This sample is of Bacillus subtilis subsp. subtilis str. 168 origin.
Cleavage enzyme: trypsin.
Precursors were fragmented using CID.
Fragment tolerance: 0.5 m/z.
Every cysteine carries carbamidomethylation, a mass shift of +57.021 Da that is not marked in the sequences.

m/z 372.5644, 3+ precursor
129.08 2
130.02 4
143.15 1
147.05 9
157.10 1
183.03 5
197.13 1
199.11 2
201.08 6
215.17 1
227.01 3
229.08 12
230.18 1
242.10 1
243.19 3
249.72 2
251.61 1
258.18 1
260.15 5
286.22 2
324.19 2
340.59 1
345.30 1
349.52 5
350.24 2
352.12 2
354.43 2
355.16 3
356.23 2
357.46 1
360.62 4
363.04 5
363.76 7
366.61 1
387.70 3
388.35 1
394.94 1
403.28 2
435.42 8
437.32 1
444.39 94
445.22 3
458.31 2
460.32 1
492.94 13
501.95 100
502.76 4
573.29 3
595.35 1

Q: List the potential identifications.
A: LDIRTGTIVK
Match probability: 0.98

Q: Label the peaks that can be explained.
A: y1 (147.05), y7++ (387.70), y8++ (444.39), y9++ (501.95), b2 (229.08), y1-H2O (129.08), y9-H2O++ (492.94), a2 (201.08)

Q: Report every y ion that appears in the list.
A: y1, y7, y8 and y9.

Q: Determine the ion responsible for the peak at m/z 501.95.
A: m/z 501.95 is assigned as y9++, that is, the last 9 residues (DIRTGTIVK), charge 2+.

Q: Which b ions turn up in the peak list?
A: b2.